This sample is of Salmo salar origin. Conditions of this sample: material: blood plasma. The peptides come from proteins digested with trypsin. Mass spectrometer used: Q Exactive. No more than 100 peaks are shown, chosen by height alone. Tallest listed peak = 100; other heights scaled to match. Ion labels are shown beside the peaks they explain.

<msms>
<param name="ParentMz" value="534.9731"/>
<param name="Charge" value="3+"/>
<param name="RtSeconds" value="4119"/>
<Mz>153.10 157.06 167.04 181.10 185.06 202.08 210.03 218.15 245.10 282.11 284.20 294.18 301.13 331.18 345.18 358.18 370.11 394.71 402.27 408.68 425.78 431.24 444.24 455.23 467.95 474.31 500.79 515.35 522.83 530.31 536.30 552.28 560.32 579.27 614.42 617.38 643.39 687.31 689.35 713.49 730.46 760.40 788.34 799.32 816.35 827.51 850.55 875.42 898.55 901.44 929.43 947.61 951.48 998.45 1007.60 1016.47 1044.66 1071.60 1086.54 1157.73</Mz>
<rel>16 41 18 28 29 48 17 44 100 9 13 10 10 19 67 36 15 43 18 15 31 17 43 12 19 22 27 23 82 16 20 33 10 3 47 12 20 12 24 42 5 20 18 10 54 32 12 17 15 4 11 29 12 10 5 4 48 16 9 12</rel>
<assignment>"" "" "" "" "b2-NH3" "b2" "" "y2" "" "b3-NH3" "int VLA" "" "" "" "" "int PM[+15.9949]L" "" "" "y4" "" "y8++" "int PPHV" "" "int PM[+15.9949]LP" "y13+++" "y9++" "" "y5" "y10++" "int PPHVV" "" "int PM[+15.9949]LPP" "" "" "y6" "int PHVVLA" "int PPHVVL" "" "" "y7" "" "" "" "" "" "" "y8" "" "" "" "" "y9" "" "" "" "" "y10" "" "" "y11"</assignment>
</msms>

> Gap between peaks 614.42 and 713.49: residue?
The gap is 99.07, which matches valine (V), residue mass 99.07.

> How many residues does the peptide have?
15 amino acid residues.

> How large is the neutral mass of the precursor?
From (m/z − 1.00728) × 3 we get 1601.897 Da.

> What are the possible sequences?
SNPM[+15.9949]LPPHVVLAIAK
Confidence: 99%
Runners-up: -